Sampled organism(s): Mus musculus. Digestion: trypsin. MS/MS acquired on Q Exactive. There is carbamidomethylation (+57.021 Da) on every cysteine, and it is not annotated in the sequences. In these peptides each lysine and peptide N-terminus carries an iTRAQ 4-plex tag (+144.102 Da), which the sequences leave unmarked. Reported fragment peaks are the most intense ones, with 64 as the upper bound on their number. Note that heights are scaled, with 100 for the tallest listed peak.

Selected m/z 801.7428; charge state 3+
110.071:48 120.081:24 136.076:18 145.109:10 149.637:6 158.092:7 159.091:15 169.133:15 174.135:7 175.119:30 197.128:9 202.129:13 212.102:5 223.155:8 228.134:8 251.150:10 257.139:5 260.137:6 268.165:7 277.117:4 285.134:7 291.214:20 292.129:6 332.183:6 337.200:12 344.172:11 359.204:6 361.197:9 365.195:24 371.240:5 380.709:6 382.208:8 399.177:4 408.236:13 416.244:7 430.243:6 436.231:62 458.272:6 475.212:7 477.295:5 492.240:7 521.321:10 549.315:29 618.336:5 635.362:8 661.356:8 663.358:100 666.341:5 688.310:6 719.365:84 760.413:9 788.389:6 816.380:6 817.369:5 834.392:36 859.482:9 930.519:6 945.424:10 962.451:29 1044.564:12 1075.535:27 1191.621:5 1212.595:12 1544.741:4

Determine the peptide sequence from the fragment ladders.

Taking the precursor at m/z 801.7428 with its charge of 3+, we get a neutral mass of 2402.207 Da.

The y ladder begins at 19.018 (water plus a proton) and is read from the C-terminus:
y1 175.119: +156.101 = R
y2 361.197: +186.078 = W
y3 492.240: +131.043 = M
y? 719.365: +227.125 = tentatively A + R, or L/I + N, or Q + V, order unknown
y? 834.392: +115.027 = possibly D
y? 962.451: +128.059 = Q
y? 1075.535: +113.084 = L/I
y? 1212.595: +137.060 = H
y? 1544.741: +332.146 = unidentified residues
End of the y ladder to MH+: 858.47 = unidentified residues

From a start of one proton (1.007), the b ions read from the N-terminal end:
b1 202.129: +201.122 = G with the terminal +144.10
b2 365.195: +163.066 = Y
b3 436.231: +71.036 = A
b4 549.315: +113.084 = L/I
b5 663.358: +114.043 = N
b6 760.413: +97.055 = P
b7 859.482: +99.069 = V
b8 930.519: +71.037 = A
b9 1044.564: +114.045 = N
b10 1191.621: +147.057 = F

Combined: GYALNPVANFHLQ<115.027><227.125>MWR. These steps give only the mass of each gap. Leu and Ile weigh the same, so both are written L.

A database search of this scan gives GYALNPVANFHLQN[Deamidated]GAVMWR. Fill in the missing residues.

Gap 115.027 -> N[Deamidated] (115.027)
Gap 227.125 -> GAV (227.127)
Whole peptide: calculated 2402.208 Da, measured 2402.207.

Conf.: 99%
Annotation: b5+ at 663.358; y6+ at 719.365; b3+ at 436.231; Imm-H at 110.071; y7+ at 834.392; y1+ at 175.119; y8+ at 962.451; b4+ at 549.315; y9+ at 1075.535; b2+ at 365.195; Imm-F at 120.081; Imm-Y at 136.076; int(PV-CO) at 169.133; Imm-W at 159.091; b1+ at 202.129; a3+ at 408.236; a2+ at 337.200; b9+ at 1044.564; y10+ at 1212.595; y2-NH3+ at 344.172; y8-NH3+ at 945.424; intact tag at 145.109; int(HL) at 251.150; a4+ at 521.321; b6+ at 760.413; y2+ at 361.197; b7+ at 859.482; int(PV) at 197.128; a5+ at 635.362; int(HL-CO) at 223.155; int(LN) at 228.134; int(NPVA) at 382.208; y1-NH3+ at 158.092; int(PVA) at 268.165; int(FH) at 285.134; y3-NH3+ at 475.212; a1+ at 174.135; y3+ at 492.240; b8+ at 930.519; y7-NH3+ at 817.369; int(NP) at 212.102; b10+ at 1191.621; int(FH-CO) at 257.139; int(NFH) at 399.177; y13+ at 1544.741